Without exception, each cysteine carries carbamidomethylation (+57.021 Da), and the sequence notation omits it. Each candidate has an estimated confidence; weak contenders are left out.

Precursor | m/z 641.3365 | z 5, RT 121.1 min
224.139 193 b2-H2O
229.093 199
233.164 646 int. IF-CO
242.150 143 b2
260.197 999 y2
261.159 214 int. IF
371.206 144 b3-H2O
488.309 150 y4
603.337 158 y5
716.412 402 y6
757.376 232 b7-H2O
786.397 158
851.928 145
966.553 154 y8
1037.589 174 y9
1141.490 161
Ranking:
1. QIFLASDPDREGEAISWHLAHILDLDLK (confidence 90%)
Mods: none; Theoretical neutral mass: 3201.6459 Da; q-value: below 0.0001; Organism: Streptococcus mutans

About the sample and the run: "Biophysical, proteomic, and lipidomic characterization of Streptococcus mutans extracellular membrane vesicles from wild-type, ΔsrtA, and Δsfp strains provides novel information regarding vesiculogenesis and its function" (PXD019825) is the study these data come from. Source organism: Streptococcus mutans serotype C. The protein sample was treated with trypsin for digestion. Analysis was carried out on Q Exactive HF.